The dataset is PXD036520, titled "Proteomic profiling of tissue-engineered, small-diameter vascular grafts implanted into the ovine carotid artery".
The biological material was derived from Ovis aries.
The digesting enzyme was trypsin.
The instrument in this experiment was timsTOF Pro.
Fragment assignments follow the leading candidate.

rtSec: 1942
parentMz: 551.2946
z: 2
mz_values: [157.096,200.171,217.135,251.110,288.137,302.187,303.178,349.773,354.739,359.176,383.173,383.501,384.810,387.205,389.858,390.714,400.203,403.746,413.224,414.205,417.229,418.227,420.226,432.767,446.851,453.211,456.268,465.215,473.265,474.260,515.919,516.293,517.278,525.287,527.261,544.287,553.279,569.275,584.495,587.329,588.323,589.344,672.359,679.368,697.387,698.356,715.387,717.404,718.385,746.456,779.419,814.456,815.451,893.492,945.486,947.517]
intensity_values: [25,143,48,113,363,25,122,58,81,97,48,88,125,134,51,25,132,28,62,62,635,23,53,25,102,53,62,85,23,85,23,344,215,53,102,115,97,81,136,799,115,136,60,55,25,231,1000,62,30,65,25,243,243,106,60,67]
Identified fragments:
- 715.387: y6
- 587.329: y5
- 417.229: y3
- 288.137: b2
- 516.293: y4
- 814.456: y7
- 698.356: y6-NH3
- 387.205: b3
- 303.178: y2
- 359.176: internal-MVQ
- 569.275: b5-NH3
- 945.486: y8
- 157.096: b1
Matches:
1. (carb)-LMVQAVNQR | 85%
2. anything else | 15%
Modifications: carbamylation on the N-terminus
Monoisotopic mass: 1100.5761 Da
Matched intensity: 55%
Neutral mass: 1100.575 Da
Stretches of unproven order: Q8-R9